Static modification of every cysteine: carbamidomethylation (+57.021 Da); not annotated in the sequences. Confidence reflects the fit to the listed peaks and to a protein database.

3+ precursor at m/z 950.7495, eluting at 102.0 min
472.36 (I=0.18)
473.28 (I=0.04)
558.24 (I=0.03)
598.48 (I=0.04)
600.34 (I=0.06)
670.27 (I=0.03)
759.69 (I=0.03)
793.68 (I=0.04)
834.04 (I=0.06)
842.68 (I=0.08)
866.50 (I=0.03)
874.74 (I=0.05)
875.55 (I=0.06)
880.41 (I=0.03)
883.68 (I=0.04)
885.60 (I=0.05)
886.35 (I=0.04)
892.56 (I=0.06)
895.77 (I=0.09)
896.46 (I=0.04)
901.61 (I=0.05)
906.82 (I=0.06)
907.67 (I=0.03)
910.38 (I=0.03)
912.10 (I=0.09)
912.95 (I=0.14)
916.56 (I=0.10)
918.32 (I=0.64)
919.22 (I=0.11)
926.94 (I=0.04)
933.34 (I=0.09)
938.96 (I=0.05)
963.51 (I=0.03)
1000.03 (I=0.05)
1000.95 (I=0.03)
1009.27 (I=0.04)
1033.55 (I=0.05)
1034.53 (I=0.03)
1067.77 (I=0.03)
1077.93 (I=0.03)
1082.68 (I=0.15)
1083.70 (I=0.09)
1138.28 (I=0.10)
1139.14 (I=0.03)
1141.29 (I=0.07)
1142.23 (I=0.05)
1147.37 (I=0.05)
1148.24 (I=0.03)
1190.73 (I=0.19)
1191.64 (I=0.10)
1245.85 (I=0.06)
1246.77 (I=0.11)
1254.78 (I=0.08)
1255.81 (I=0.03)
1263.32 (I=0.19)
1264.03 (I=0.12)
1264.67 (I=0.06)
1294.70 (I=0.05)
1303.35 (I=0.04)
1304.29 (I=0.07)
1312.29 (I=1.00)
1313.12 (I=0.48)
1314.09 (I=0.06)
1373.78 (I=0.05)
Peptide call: NIDQSEFEGFS(ph)FVNS(ph)EFLKPEVK
ID confidence: 0.99
Alternatives: nothing close
Modified residues: phosphorylation on S11 and phosphorylation on S15
Calculated monoisotopic mass: 2849.2238 Da
Error: +1.0 ppm
Matched intensity: 48%
Backbone bonds with an ion: 8 of 22
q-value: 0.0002
Protein: Isoform Beta-II of Protein kinase C beta type (Prkcb, P68404-2)
Taxon: Mus musculus
Measured neutral mass: 2849.227 Da
Peak labels:
472.36	y4
473.28	y4 M+1
558.24	b5
600.34	y5
670.27	b6-NH3
842.68	y13(2+) or y21-H3PO4(3+)
895.77	y15-H3PO4(2+)
912.95	y22(3+)
918.32	precursor-H3PO4(3+)
963.51	b8
1033.55	y17-H3PO4(2+)
1082.68	y17(2+)
1190.73	y19(2+)
1263.32	y21-H3PO4(2+)
1312.29	y21(2+)

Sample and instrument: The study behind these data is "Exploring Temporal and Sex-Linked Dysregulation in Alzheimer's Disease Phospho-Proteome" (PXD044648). Source species: Mus musculus. Conditions of this sample: material: hippocampus; time: 9 months of age; extract: TiO2-enriched phosphopeptides. The enzyme used for digestion was trypsin. Which instrument and fragmentation? LTQ Orbitrap Elite and CID. Expect fragment mass errors of up to 0.5 m/z.